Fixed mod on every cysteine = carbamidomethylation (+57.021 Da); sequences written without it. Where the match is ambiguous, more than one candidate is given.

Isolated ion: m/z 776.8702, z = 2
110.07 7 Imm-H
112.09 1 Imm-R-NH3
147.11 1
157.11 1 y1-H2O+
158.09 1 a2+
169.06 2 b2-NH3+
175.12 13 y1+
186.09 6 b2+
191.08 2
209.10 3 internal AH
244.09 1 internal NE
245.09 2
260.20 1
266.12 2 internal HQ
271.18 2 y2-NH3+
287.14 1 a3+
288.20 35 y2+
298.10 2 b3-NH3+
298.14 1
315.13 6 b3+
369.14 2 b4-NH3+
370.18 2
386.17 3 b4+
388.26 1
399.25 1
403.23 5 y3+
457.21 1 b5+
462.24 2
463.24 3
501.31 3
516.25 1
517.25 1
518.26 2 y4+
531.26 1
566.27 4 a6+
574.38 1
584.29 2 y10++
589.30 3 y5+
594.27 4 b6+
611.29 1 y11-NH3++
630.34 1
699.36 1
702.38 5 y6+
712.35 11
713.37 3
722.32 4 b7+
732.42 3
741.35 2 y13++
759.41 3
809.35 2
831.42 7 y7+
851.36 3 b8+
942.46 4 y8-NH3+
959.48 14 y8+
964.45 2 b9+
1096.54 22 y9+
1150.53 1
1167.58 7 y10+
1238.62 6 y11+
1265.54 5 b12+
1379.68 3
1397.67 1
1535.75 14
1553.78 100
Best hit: ANEAAHQELADDLR
P(correct): 0.99
PTMs: none; Elemental formula: C63H101N21O25; Precursor error: -1.2 ppm; Intensity explained: 53%; Bonds covered: 13 of 13; Source protein: Methylmalonyl-CoA carboxyltransferase 12S subunit (SRIMR7_26280, A0ABY3ZB42); Residues: 23-36; Taxon: Streptomyces rimosus; Precursor neutral mass: 1551.726 Da

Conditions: Taxon: Streptomyces rimosus subsp. rimosus. Sample details: material: cells. Protease used: trypsin. Which instrument? Q Exactive HF. Processing: isotope clusters collapsed and converted to charge 1; other peaks left as measured.